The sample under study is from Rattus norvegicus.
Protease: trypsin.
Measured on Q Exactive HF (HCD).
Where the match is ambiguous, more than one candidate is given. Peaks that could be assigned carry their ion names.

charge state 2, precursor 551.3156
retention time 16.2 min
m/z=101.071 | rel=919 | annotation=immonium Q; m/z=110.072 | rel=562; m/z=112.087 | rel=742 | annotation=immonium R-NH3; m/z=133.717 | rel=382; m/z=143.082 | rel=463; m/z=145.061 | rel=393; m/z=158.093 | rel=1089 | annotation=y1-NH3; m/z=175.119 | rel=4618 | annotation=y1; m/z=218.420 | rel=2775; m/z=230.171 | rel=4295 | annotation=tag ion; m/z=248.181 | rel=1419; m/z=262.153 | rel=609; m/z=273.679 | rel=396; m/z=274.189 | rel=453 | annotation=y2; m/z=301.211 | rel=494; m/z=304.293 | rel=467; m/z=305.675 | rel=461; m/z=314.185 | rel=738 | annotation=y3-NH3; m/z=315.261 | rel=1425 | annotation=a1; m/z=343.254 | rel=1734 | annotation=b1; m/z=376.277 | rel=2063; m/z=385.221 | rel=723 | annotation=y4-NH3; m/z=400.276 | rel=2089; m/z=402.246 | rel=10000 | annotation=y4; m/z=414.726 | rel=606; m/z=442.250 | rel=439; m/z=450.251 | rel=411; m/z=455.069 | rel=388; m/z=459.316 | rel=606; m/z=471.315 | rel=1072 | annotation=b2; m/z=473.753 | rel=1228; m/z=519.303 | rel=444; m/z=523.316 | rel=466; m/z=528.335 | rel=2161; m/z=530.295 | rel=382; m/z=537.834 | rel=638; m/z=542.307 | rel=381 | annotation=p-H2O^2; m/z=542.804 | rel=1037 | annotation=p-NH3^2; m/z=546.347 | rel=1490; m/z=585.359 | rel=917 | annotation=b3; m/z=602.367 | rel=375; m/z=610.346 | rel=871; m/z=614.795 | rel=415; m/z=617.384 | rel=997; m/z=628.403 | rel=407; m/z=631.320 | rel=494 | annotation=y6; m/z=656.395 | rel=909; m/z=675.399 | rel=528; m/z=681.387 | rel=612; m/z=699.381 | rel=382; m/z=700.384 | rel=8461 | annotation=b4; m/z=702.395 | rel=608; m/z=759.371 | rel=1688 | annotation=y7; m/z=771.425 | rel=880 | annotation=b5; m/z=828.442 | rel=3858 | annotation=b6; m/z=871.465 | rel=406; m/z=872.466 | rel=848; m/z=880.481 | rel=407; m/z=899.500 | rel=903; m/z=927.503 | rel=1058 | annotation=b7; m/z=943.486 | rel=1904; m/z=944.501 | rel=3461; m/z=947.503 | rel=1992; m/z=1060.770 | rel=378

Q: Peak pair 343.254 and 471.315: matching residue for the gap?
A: The peaks are 128.061 apart, matching glutamine (Q) with residue mass 128.059.

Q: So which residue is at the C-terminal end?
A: Arginine, written R.

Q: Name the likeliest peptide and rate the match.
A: [+229.1629]-IQNDAGVR [99%]

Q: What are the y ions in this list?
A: y1, y2, y4, y6 and y7.